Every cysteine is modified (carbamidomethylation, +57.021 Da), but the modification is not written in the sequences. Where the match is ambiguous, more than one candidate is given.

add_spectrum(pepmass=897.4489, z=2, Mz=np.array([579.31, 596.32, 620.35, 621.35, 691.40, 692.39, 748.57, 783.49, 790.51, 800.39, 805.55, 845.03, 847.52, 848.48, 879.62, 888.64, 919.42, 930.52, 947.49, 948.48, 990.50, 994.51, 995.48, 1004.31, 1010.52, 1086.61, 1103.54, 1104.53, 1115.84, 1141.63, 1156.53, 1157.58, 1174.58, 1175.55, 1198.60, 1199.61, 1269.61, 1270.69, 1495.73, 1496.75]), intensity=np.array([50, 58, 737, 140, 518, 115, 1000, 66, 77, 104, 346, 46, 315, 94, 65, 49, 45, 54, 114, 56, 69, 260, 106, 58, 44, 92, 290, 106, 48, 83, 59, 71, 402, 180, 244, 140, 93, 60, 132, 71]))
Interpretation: AINPEAGFFGVAPGTSMK (confidence 99%)
PTMs: none; Molecular formula: C81H124N20O24S; Calculated monoisotopic mass: 1792.8818 Da; Mass error: +0.8 ppm; Share of listed intensity explained: 95%; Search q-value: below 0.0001; Neutral mass: 1792.883 Da
Annotated peaks: 620.35 -> y(6), 691.40 -> y(7), 790.51 -> y(8), 847.52 -> y(9), 994.51 -> y(10), 1141.63 -> y(11), 1198.60 -> y(12), 1269.61 -> y(13), 1495.73 -> y(15), 748.57 -> y(15)(2+), 805.55 -> y(16)(2+), 596.32 -> b(6), 800.39 -> b(8), 947.49 -> b(9), 1103.54 -> b(11), 1174.58 -> b(12), 579.31 -> b(6)-NH3, 783.49 -> b(8)-NH3, 930.52 -> b(9)-NH3, 1086.61 -> b(11)-NH3, 1156.53 -> b(12)-H2O, 1157.58 -> b(12)-NH3, 919.42 -> a(9), 888.64 -> precursor-H2O(2+), 621.35 -> y(6) M+1, 692.39 -> y(7) M+1, 848.48 -> y(9) M+1, 948.48 -> b(9) M+1, 995.48 -> y(10) M+1, 1104.53 -> b(11) M+1, 1175.55 -> b(12) M+1, 1199.61 -> y(12) M+1, 1270.69 -> y(13) M+1, 1496.75 -> y(15) M+1

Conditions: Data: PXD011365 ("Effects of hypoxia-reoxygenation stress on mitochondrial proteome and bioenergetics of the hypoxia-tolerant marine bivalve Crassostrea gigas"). Organism of origin: Magallana gigas. The digesting enzyme was trypsin. Fragment tolerance: 0.5 m/z.